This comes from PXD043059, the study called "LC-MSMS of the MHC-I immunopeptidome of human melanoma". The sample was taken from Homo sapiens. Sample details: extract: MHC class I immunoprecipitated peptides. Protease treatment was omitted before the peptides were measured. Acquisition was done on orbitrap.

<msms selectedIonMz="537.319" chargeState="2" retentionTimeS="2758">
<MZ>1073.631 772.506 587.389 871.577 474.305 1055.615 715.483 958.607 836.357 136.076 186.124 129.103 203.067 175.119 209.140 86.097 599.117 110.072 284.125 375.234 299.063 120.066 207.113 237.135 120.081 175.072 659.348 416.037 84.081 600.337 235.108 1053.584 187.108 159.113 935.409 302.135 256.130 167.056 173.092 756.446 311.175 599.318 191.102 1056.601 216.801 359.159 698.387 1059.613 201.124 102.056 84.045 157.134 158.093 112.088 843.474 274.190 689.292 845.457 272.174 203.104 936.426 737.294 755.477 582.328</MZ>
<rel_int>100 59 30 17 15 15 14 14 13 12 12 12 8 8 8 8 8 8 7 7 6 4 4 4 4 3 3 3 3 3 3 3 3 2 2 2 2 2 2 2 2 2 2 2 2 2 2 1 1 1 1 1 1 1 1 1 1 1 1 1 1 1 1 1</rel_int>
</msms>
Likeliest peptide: DSVGKLVTVR (99%)
Formula: C46H84N14O15; Intensity explained: 69%; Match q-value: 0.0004; Species: Homo sapiens; Neutral mass: 1072.623 Da; Order not shown by the fragments: none
Peak identities:
| m/z | ion |
|---|---|
| 84.081 | imm K-NH3 |
| 86.097 | imm L/I |
| 112.088 | imm R-NH3 |
| 158.093 | y1-NH3 |
| 159.113 | internal SV-CO |
| 175.072 | a2 |
| 175.119 | y1 |
| 186.124 | internal GK |
| 187.108 | internal SV |
| 201.124 | internal VT |
| 203.067 | b2 |
| 274.190 | y2 |
| 284.125 | b3-H2O |
| 302.135 | b3 |
| 359.159 | b4 |
| 375.234 | y3 |
| 474.305 | y4 |
| 582.328 | b6-H2O |
| 587.389 | y5 |
| 600.337 | b6 |
| 715.483 | y6 |
| 755.477 | y7-NH3 |
| 772.506 | y7 |
| 871.577 | y8 |
| 958.607 | y9 |
| 1073.631 | precursor |